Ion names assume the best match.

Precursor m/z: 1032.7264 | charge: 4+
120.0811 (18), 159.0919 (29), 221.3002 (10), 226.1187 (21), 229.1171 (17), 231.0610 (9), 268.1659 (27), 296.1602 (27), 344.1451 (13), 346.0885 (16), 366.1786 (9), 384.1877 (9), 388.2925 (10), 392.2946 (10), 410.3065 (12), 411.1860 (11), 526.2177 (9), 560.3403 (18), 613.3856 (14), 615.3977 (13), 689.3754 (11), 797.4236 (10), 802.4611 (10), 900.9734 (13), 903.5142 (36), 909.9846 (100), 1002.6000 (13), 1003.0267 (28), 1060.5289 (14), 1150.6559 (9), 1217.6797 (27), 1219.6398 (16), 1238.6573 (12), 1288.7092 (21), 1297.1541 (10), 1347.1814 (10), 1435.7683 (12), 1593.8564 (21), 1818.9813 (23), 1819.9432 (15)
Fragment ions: imm(F) (120.08), imm(W) (159.09), int(PQ) (226.12), int(ID) (229.12), int(DD) (231.06), int(IDD) (344.15), int(DDD) (346.09), int(PQGT) (384.19), y3 (388.29), y5 (560.34), y6 (689.38), y15++ (797.42), y7 (802.46), y17-H2O++ (900.97), y8 (903.51), y17++ (909.98), y9 (1002.60), y18++ (1003.03), y19++ (1060.53), y11 (1217.68), y12 (1288.71), y13 (1435.77), y15 (1593.86), y17 (1818.98)
Top hit: (+42.01)-QAIDDDC(+57.02)NQTGQMTAGFLDWPQGTFASQVTLEGDKLK - fairly high
Modified residues: acetylation on the N-terminus and carbamidomethylation on C7 | Theoretical neutral mass: 4126.8888 Da | Precursor mass error: -3.0 ppm | Matched intensity: 70% | Bond coverage: 13 of 36 | Protein match: Electron transfer flavoprotein subunit beta (ETFB, P38117) | Organism: Homo sapiens | Measured neutral mass: 4126.876 Da

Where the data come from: The sample is from Homo sapiens. The proteins were cleaved with trypsin. The data were collected using HCD fragmentation.